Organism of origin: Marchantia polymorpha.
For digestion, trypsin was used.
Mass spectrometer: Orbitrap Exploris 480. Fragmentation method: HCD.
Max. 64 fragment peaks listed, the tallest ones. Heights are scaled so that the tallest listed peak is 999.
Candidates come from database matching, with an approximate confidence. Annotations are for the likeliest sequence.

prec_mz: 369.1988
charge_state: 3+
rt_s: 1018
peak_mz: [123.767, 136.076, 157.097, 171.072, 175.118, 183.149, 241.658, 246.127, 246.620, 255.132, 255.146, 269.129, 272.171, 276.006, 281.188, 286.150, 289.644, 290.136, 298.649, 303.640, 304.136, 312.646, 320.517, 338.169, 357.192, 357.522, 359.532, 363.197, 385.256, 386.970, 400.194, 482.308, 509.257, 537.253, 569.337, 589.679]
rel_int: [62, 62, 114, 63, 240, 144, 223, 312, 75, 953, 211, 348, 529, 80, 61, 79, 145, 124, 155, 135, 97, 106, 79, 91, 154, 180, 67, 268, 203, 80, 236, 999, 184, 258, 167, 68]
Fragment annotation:
* 175.118 = y1
* 272.171 = y2
* 385.256 = y3
* 482.308 = y4
* 241.658 = y4(2+)
* 569.337 = y5
* 286.150 = b2
* 400.194 = b3
* 537.253 = b4
* 269.129 = b4(2+)
* 312.646 = b5(2+)
* 255.146 = y2-NH3
* 303.640 = b5-H2O(2+)
* 304.136 = b5-NH3(2+)
* 509.257 = a4
* 363.197 = precursor-H2O(3+)
Possible identities:
  ERNHSPLPR	99%
Chemical formula: C46H76N18O14
Precursor mass error: -3.9 ppm
Intensity explained: 58%